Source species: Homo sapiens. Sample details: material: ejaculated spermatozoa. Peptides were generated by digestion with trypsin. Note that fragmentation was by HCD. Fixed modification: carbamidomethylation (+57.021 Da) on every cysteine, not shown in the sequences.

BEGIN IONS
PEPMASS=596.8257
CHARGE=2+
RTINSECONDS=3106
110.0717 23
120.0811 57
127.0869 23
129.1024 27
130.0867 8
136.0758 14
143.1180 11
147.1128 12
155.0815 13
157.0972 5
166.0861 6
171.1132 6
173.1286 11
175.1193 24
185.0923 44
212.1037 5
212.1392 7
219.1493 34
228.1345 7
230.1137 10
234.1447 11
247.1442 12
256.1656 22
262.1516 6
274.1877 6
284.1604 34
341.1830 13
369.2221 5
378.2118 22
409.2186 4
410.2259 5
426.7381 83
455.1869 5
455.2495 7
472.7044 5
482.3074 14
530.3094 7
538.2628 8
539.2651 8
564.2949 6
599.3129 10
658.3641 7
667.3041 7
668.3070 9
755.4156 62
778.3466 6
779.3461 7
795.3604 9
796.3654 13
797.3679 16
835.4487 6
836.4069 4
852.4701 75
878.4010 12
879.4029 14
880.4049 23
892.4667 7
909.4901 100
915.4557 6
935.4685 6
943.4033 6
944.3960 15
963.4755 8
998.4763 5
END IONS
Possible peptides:
#1 [+42.0106]-AAVGPPQQQVR: firm
Elemental formula: C51H85N17O16 | Theoretical neutral mass: 1191.6360 Da | Explained intensity: 55% | Bonds covered: 8 of 10 | Observed mass: 1191.637 Da
Fragment annotation: 909.4901 (y_8), 426.7381 (y_7²⁺), 852.4701 (y_7), 755.4156 (y_6), 185.0923 (b_2), 284.1604 (b_3), 175.1193 (y_1), 127.0869 (internal GP-CO), 378.2118 (y_6²⁺), 256.1656 (a_3), 155.0815 (internal GP), 341.1830 (b_4), 143.1180 (internal AV-CO), 892.4667 (y_8-NH3), 530.3094 (y_4), 455.2495 (y_8²⁺), 658.3641 (y_5), 228.1345 (internal QV), 835.4487 (y_7-NH3), 171.1132 (internal AV), 274.1877 (y_2), 157.0972 (a_2)